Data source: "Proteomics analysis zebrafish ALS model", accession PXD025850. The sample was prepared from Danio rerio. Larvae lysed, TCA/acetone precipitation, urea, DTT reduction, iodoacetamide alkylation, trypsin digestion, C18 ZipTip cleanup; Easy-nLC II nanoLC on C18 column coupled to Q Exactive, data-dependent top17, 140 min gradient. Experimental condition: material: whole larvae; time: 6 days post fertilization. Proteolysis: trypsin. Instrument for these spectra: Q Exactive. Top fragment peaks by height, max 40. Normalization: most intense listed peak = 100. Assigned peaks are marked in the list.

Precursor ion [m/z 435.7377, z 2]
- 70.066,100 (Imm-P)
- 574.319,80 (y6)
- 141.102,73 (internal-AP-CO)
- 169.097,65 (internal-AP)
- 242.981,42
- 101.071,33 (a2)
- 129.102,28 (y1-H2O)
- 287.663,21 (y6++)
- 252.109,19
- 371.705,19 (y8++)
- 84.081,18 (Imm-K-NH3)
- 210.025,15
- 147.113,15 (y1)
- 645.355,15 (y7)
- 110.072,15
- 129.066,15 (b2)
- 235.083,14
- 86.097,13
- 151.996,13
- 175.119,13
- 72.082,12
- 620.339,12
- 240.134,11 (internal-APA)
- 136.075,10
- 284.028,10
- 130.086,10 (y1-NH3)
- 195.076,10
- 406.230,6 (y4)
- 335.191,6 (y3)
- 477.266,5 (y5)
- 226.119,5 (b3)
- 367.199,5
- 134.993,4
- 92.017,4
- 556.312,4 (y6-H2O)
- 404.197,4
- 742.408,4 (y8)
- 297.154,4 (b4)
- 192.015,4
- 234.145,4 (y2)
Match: GAPAPAATSK
Confidence: 99%
Modifications: none
Calculated monoisotopic mass: 869.4607 Da
Error: +0.2 ppm
Bond coverage: 8 of 9
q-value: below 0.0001
Precursor neutral mass: 869.461 Da